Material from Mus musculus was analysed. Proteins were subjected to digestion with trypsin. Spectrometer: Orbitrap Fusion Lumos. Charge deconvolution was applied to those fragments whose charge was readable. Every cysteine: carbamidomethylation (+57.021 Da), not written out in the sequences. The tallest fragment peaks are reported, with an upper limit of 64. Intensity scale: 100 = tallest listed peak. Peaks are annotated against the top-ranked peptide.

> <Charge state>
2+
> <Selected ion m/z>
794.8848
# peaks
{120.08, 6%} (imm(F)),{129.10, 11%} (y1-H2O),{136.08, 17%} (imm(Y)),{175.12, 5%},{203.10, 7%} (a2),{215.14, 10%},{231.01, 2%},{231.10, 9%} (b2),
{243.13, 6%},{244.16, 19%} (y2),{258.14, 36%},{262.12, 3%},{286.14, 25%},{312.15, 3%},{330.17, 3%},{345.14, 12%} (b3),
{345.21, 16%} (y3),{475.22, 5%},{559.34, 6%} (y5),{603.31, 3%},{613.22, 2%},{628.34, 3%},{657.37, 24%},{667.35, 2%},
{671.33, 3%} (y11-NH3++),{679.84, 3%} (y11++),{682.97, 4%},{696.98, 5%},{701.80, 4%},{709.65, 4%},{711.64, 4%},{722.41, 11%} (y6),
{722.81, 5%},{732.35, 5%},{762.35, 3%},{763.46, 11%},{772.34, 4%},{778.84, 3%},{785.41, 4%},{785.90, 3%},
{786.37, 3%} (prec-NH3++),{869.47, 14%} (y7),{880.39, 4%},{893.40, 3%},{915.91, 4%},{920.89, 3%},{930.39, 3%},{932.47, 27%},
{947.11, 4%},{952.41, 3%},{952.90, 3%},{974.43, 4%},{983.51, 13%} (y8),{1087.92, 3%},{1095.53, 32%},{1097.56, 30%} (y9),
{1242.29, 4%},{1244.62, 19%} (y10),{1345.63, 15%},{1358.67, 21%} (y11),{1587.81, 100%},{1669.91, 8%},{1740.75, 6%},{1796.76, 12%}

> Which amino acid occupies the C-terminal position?
K = lysine.

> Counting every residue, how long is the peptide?
Residue count: 13.

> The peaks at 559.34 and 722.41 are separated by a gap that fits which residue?
Observed difference: 163.07. Matching residue: tyrosine (Y). Residue mass: 163.06.

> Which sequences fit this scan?
TENFNNFYTLTPK [99%]

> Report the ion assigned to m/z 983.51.
The peak at m/z 983.51 comes from y8, that is, the last 8 residues (NFYTLTPK), charge 1+.

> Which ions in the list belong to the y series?
y2, y3, y5, y6, y7, y8, y9, y10 and y11.